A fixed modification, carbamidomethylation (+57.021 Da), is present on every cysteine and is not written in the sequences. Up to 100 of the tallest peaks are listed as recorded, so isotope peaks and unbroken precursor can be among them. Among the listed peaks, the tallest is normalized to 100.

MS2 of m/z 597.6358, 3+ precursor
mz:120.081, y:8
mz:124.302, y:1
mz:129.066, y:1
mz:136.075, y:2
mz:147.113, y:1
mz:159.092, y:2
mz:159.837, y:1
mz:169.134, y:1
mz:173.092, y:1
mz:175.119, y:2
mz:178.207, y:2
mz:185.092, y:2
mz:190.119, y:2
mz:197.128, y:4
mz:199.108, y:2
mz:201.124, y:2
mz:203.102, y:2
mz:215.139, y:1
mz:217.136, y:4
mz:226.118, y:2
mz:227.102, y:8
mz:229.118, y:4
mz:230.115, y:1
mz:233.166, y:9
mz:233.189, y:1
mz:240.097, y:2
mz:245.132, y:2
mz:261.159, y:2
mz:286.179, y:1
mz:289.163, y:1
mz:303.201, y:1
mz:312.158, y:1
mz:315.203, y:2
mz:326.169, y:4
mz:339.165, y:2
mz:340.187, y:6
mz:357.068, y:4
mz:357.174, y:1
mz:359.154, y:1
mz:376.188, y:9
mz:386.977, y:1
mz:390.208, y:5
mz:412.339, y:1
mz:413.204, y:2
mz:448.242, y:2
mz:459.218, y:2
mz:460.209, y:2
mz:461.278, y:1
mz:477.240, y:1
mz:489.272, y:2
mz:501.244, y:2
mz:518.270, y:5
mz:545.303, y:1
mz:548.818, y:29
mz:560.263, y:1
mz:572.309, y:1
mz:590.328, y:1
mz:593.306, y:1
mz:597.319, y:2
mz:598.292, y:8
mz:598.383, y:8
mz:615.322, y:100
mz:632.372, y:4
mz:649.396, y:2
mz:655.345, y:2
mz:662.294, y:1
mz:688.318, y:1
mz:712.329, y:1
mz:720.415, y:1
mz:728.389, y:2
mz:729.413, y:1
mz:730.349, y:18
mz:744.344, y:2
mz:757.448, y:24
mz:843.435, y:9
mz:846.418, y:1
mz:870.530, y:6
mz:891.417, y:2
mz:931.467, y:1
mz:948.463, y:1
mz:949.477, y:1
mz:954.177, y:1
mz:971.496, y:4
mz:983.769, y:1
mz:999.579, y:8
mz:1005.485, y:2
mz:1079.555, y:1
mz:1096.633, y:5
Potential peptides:
1) LFDLTTEQIDPQTNR	99%
Mass error: +0.5 ppm
Matched intensity: 52%
Bond coverage: 11 of 14
Stretches of unproven order: L1-F2, T5-E7
Annotation:
m/z 120.081: imm. F
m/z 175.119: y1
m/z 185.092: int. TT-H2O
m/z 197.128: int. LT-H2O
m/z 201.124: int. DL-CO
m/z 203.102: int. TT
m/z 215.139: int. LT
m/z 226.118: int. PQ
m/z 229.118: int. DL
m/z 230.115: int. QT
m/z 233.166: a2
m/z 261.159: b2
m/z 289.163: y2
m/z 359.154: int. TEQ
m/z 376.188: b3
m/z 390.208: y3
m/z 461.278: a4
m/z 477.240: y8-H2O++
m/z 489.272: b4
m/z 501.244: y4-NH3
m/z 518.270: y4
m/z 572.309: b5-H2O
m/z 615.322: y5
m/z 730.349: y6
m/z 843.435: y7
m/z 948.463: b8
m/z 971.496: y8

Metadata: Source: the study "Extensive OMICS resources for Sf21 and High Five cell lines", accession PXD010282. The study's record names Spodoptera frugiperda and Trichoplusia ni. Conditions of this sample: strain: High Five; material: cells; extract: tryptic peptides, high pH reversed-phase prefractionated; method: MaxQuant Andromeda peak list, HCD FTMS. Peptides were generated by digestion with trypsin. The software merged each recognised isotope cluster into one peak at charge 1.